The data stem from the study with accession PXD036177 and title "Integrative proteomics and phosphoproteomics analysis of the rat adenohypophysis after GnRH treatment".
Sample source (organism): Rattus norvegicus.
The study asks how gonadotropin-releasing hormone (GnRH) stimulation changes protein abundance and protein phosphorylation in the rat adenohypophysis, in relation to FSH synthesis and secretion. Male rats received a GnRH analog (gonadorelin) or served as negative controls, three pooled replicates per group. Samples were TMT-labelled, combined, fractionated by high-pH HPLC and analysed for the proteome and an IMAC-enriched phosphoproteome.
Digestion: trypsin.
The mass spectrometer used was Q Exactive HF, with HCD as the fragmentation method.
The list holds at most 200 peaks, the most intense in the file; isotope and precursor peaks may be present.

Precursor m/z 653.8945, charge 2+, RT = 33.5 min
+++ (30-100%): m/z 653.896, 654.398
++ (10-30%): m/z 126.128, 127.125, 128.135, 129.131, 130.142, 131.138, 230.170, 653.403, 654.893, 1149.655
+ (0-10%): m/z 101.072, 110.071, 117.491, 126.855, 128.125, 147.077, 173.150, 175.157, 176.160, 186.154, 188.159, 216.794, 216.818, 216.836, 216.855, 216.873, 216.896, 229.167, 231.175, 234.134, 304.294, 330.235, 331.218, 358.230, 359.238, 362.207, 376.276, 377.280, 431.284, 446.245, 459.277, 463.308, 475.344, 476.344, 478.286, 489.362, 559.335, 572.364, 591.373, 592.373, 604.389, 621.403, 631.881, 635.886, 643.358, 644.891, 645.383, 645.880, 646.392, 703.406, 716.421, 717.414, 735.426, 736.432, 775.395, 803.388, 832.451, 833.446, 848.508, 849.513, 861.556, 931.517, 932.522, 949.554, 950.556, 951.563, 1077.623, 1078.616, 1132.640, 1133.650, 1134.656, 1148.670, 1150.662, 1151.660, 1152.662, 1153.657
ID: (+229.16)-QTLMEVK(+229.16)
Assignment confidence: confident, 99%
Elemental formula: C52[13C]8H105N11[15N]2O16S
Monoisotopic mass: 1305.7732 Da
Explained intensity: 75%
Backbone bonds with an ion: 6 of 6
Protein match: Hexokinase-1 (Hk1, P05708)
Location: 482-488
Organism: Rattus norvegicus
Peak labels:
101.072,imm(Q)
126.128,reporter
127.125,reporter
128.125,reporter
128.135,reporter
129.131,reporter
130.142,reporter
131.138,reporter
230.170,whole tag
231.175,whole tag+i
330.235,a1
358.230,b1
376.276,y1
377.280,y1+i
431.284,a2
459.277,b2
475.344,y2
476.344,y2+i
572.364,b3
604.389,y3
644.891,p-H2O(2+)
645.383,p-NH3(2+)
645.880,p-NH3(2+)+i
653.896,p(2+)
654.398,p(2+)+i
654.893,p(2+)+2i
703.406,b4
717.414,y4-H2O
735.426,y4
736.432,y4+i
832.451,b5
848.508,y5
849.513,y5+i
931.517,b6
932.522,b6+i
949.554,y6
950.556,y6+i
951.563,y6+2i